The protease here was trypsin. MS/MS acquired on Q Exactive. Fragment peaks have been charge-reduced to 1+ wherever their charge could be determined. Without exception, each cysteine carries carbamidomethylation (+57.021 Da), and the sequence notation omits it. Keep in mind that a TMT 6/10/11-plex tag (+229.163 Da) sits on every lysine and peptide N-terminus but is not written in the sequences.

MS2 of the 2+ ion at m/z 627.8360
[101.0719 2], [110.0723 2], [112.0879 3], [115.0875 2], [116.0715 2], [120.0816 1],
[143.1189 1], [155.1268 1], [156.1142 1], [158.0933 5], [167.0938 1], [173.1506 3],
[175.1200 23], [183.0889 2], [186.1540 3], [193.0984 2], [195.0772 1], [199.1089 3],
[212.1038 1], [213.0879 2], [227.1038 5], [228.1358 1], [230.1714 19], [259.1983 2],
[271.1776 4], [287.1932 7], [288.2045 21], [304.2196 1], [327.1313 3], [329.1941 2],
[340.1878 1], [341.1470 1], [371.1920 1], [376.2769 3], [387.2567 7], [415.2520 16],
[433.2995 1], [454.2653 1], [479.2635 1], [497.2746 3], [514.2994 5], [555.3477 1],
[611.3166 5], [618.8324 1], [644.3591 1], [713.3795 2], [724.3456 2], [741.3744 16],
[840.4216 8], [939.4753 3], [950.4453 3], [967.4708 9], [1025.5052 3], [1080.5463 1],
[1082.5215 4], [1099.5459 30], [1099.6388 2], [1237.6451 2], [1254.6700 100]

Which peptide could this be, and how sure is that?
GQPDNPELR
ID confidence: very high

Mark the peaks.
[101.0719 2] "imm Q", [110.0723 2] "n/a", [112.0879 3] "imm R-NH3", [115.0875 2] "n/a", [116.0715 2] "n/a", [120.0816 1] "n/a",
[143.1189 1] "n/a", [155.1268 1] "n/a", [156.1142 1] "n/a", [158.0933 5] "y1-NH3", [167.0938 1] "n/a", [173.1506 3] "n/a",
[175.1200 23] "y1", [183.0889 2] "n/a", [186.1540 3] "n/a", [193.0984 2] "n/a", [195.0772 1] "n/a", [199.1089 3] "n/a",
[212.1038 1] "n/a", [213.0879 2] "n/a", [227.1038 5] "n/a", [228.1358 1] "n/a", [230.1714 19] "whole tag", [259.1983 2] "a1",
[271.1776 4] "y2-NH3", [287.1932 7] "b1", [288.2045 21] "y2", [304.2196 1] "n/a", [327.1313 3] "internal-PDN", [329.1941 2] "n/a",
[340.1878 1] "internal-PEL", [341.1470 1] "internal-QPD", [371.1920 1] "n/a", [376.2769 3] "n/a", [387.2567 7] "a2", [415.2520 16] "b2",
[433.2995 1] "n/a", [454.2653 1] "n/a", [479.2635 1] "n/a", [497.2746 3] "y4-NH3", [514.2994 5] "y4", [555.3477 1] "n/a",
[611.3166 5] "y5-NH3", [618.8324 1] "precursor-H2O++", [644.3591 1] "n/a", [713.3795 2] "a5", [724.3456 2] "b5-NH3", [741.3744 16] "b5",
[840.4216 8] "y7", [939.4753 3] "a7", [950.4453 3] "b7-NH3", [967.4708 9] "b7", [1025.5052 3] "n/a", [1080.5463 1] "b8",
[1082.5215 4] "n/a", [1099.5459 30] "n/a", [1099.6388 2] "n/a", [1237.6451 2] "n/a", [1254.6700 100] "precursor"

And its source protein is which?
peptidylprolyl isomerase (H16_A1514, Q0KBH5), residues 47 to 55.

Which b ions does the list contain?
b1, b2, b5, b7 and b8.

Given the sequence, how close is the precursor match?
Calculation gives m/z 627.8356, hence an error of +0.6 ppm.

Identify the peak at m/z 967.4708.
The peak at m/z 967.4708 is the ion b7, which here means the first 7 residues (GQPDNPE), charge 1+.